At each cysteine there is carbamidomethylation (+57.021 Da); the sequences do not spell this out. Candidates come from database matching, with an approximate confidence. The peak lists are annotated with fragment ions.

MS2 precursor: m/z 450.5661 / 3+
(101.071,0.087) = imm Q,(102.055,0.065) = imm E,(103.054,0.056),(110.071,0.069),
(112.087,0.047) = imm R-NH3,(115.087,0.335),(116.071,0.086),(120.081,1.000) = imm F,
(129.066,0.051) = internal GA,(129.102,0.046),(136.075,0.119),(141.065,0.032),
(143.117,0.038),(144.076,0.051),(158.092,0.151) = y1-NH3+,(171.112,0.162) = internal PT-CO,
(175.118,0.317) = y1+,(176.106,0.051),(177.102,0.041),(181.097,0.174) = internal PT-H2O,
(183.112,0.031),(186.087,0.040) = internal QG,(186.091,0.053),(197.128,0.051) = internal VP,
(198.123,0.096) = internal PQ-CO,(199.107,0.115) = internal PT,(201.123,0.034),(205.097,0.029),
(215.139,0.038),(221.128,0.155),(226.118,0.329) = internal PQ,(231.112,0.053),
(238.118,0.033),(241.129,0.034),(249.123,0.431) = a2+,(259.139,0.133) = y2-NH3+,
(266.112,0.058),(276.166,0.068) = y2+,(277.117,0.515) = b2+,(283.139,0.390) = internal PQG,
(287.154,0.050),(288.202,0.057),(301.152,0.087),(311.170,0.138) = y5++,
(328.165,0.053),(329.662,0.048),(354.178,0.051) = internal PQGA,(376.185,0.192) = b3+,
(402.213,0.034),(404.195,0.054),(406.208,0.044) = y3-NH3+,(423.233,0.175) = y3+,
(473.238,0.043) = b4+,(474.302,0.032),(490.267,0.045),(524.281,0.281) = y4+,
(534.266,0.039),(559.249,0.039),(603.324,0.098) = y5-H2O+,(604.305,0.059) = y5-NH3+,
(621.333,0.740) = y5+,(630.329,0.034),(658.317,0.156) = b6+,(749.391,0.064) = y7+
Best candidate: FEVPQGAPTFTR (confident)
Modified residues: none; Calculated monoisotopic mass: 1348.6776 Da; Error: -0.8 ppm; Explained intensity: 76%; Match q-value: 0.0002; Protein: BMA-DIM-1 (bma-dim-1, A0A0K0J5A2); Order not fixed by the main ion series: F1-E2

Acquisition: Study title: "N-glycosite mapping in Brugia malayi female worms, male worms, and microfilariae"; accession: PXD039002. Species sampled: Brugia malayi. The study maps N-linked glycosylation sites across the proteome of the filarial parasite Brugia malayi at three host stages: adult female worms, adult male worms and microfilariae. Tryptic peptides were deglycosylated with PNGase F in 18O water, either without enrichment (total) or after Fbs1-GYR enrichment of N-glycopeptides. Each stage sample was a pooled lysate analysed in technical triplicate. The sample: material: microfilariae; time: microfilariae; treatment: PNGase F deglycosylation in 18O water; extract: total tryptic peptides (no enrichment). Proteolytic enzyme: trypsin. Data were collected with HCD fragmentation on Q Exactive.